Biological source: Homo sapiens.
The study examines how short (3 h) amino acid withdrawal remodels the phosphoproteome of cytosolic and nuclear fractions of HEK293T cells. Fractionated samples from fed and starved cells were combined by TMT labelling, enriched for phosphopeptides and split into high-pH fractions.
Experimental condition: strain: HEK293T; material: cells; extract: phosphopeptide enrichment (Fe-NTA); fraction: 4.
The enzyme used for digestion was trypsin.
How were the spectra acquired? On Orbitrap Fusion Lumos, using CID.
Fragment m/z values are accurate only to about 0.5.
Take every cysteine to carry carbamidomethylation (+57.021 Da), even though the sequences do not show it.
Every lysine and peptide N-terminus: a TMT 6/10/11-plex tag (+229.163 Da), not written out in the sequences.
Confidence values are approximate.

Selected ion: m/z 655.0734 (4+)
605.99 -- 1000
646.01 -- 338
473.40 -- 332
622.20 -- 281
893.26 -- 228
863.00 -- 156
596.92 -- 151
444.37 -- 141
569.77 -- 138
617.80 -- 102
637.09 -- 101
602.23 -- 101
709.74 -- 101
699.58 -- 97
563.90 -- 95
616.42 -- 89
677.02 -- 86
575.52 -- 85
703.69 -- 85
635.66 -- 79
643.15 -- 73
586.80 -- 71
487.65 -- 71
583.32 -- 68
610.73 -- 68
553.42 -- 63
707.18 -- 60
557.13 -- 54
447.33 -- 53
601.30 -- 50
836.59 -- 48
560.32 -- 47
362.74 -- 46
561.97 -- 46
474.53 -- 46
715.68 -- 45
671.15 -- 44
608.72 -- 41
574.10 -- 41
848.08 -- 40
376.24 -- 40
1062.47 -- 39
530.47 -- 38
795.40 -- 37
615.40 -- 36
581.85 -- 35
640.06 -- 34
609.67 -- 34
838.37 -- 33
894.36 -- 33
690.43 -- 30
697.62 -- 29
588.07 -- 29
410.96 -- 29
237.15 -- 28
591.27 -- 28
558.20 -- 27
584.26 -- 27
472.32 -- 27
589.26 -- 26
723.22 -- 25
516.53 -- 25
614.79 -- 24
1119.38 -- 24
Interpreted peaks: {"376.24": "y1 +K", "473.40": "y2 +P", "560.32": "y3 +S", "444.37": "y6++ +PET", "699.58": "y11++", "863.00": "y14++ +PET", "893.26": "b7", "795.40": "b7-H3PO4", "561.97": "b10-H3PO4++", "602.23": "b10-H2O++ or b10-NH3++", "474.53": "y2 isotope", "894.36": "b7 isotope"}
Best match: EGAAS(ph)PAPETPQPTSPETSPK (99%)
Mods: phosphorylation on S5 | Chemical formula: C104[13C]8H180N25[15N]2O42P | Monoisotopic mass: 2616.2726 Da | Mass error: -3.1 ppm | Bonds covered: 6 of 20 | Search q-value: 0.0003 | Species: Homo sapiens | Measured neutral mass: 2616.264 Da | Stretches of unproven order: E1-A7, P8-T10, P11-S15, P16-T18